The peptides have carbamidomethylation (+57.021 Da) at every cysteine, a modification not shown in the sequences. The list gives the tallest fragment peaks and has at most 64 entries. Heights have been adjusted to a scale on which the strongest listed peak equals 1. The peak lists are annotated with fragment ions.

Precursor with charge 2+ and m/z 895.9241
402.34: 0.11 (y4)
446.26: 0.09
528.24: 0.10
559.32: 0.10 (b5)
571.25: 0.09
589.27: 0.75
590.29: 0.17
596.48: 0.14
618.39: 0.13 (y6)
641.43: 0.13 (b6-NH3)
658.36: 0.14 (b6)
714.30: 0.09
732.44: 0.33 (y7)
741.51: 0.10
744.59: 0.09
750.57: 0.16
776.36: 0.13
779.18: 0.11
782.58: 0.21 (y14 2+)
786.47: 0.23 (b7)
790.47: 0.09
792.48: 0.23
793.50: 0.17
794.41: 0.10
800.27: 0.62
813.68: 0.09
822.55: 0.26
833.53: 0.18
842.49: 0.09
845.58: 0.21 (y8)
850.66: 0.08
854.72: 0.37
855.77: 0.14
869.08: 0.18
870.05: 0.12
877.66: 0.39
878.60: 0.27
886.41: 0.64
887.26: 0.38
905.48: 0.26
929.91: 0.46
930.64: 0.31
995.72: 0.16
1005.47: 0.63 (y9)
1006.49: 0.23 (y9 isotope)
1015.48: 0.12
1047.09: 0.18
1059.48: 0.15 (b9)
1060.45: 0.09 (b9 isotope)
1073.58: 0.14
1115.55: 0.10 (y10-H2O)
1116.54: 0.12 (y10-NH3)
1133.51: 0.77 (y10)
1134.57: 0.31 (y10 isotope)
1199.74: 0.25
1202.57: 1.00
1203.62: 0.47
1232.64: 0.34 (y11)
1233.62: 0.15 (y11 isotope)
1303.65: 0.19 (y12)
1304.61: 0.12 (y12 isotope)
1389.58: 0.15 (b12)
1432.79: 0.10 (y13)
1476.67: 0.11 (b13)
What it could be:
1. INMEAVQCLNTDSPAK	0.99
Theoretical neutral mass: 1789.8339 Da | Backbone bonds with an ion: 11 of 15 | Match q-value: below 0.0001 | Protein match: PITH domain-containing protein (CGI_10021984, K1QGE0) | Observed mass: 1789.834 Da | Residues whose order the peaks leave open: I1-N2, T11-D12, P14-K16

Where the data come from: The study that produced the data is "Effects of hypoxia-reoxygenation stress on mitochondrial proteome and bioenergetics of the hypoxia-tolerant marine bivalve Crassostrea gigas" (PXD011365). The biological material was derived from Magallana gigas. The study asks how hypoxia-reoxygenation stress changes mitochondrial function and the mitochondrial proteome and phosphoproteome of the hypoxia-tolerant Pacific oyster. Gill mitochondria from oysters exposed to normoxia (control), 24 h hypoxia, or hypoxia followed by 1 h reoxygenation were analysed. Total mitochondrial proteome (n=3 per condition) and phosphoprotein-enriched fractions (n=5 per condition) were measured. The sample: material: gill mitochondria; extract: phosphoprotein-enriched mitochondrial proteins. Protein digestion was performed with trypsin. Low-resolution MS/MS; allow 0.5 m/z on fragment masses.